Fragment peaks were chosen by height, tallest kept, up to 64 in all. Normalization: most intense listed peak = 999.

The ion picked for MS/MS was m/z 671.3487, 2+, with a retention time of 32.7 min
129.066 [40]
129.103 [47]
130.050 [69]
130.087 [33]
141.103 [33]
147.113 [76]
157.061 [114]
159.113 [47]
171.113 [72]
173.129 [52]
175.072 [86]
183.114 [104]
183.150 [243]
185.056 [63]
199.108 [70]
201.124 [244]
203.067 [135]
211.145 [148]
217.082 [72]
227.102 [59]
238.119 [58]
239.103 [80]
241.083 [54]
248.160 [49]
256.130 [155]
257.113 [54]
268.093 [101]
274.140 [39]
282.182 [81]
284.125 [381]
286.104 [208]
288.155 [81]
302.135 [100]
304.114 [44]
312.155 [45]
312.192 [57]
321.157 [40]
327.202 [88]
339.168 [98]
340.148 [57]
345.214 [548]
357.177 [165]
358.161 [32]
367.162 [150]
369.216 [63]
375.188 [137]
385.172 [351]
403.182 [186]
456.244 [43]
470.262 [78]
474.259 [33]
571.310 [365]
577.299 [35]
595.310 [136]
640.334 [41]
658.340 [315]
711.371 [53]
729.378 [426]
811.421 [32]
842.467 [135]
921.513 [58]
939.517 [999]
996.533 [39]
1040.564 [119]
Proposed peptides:
- N[Deamidated]SVTPLASPEPTK (confidence 99%)
Elemental formula: C58H96N14O22; Calculated monoisotopic mass: 1340.6824 Da; Mass error: +0.4 ppm; Matched intensity: 80%; Cleavages seen: 11 of 12; Organism: Homo sapiens
Explained peaks:
939.517: y9
345.214: y3
729.378: y7
284.125: b3-H2O
571.310: y5
385.172: b4-H2O
658.340: y6
201.124: int(VT)
183.150: int(PL-CO)
403.182: b4
256.130: int(ASP)
211.145: int(PL)
375.188: a4
595.310: b6-H2O
842.467: y8
203.067: b2
1040.564: y10
183.114: int(VT-H2O)
302.135: b3
327.202: y3-H2O
175.072: a2
288.155: int(SVT)
282.182: int(PLA)
470.262: y9(2+)
147.113: y1
171.113: int(TP-CO)
199.108: int(TP)
185.056: b2-H2O
369.216: int(PLAS)
227.102: int(PE)
238.119: int(ASP-H2O)
921.513: y9-H2O
312.192: int(TPL)
711.371: y7-H2O
173.129: int(VT-CO)
248.160: y2
129.103: y1-H2O
456.244: y4-H2O
640.334: y6-H2O
274.140: a3
130.087: y1-NH3
474.259: y4

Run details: Origin (species): Homo sapiens. Protease for the digest: trypsin. Fragmentation = HCD.